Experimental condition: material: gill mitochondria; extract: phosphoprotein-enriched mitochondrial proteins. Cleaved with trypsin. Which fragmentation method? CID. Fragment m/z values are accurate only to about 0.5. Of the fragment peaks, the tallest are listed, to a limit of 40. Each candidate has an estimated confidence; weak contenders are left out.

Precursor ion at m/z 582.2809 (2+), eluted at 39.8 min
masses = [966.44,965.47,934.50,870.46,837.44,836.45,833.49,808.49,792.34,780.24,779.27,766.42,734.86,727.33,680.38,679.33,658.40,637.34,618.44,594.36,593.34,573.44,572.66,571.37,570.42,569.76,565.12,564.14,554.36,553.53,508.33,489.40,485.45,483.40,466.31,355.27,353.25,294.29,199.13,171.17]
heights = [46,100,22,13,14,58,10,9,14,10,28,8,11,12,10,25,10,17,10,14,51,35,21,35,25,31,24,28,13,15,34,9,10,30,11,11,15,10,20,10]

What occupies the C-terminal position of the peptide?
Lysine [K].

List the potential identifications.
VVEGGEPSDFK [high]

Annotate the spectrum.
294.29 is y2+, 593.34 is y5+, 779.27 is y7+, 836.45 is y8+, 965.47 is y9+, 483.40 is y9++, 199.13 is b2+, 571.37 is b6+, 870.46 is b9+, 171.17 is a2+, 573.44 is parent-H2O++, 594.36 is y5+ isotope, 780.24 is y7+ isotope, 837.44 is y8+ isotope, 966.44 is y9+ isotope